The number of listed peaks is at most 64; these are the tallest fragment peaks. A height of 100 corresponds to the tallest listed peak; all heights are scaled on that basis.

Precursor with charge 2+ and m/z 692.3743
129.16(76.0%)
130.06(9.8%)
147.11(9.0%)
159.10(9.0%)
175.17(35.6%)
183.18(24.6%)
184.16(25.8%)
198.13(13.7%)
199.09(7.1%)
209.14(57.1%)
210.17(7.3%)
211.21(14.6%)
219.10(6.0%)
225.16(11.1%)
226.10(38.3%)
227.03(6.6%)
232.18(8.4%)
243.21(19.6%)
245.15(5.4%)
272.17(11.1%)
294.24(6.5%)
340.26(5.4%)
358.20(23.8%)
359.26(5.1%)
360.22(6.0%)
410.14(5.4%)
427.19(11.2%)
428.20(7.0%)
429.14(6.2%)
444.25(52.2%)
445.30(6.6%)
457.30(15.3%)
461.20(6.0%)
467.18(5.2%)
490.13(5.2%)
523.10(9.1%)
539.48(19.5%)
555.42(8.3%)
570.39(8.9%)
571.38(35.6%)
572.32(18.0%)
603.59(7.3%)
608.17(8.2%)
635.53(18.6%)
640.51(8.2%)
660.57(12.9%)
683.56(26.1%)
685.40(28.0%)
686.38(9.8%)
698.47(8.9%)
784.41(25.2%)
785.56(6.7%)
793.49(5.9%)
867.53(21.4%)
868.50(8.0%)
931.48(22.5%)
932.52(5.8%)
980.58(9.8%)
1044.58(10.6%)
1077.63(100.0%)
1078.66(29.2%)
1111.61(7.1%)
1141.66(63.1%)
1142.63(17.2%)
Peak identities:
ion	m/z
y1	175.17
y4	444.25
y6	685.40
y7	784.41
y8	931.48
y9	1044.58
y9^2	523.10
y10	1141.66
y10^2	571.38
y11^2	635.53
b2	243.21
b3	340.26
y2-H2O	272.17
y4-NH3	427.19
y8-H2O^2	457.30
b2-H2O	225.16
b2-NH3	226.10
b10-NH3	1077.63
p-H2O^2	683.56
y4 isotope	445.30
y6 isotope	686.38
y7 isotope	785.56
y8 isotope	932.52
b10-NH3 isotope	1078.66
y10 isotope	1142.63
First choice: NKPLM(ox)VLQPGDR
Confidence: very high
Modifications: oxidation on M5
Elemental formula: C59H102N18O18S
Calculated monoisotopic mass: 1382.7340 Da
Precursor error: +0.0 ppm
Explained intensity: 55%
Backbone bonds with an ion: 8 of 11
From protein: ATP-dependent DNA helicase (pcrA, A0R3N3)
Protein's organism: Mycolicibacterium smegmatis
Measured neutral mass: 1382.734 Da

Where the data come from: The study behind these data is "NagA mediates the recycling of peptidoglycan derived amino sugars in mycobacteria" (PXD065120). Source organism: Mycolicibacterium smegmatis. Sample conditions: material: whole cells; medium: Middlebrook 7H9; time: mid-exponential phase (OD600 0.8); genotype: wild type. Cleavage enzyme: trypsin. The experiment used Orbitrap Fusion as its mass spectrometer. Fragment tolerance: 0.5 m/z.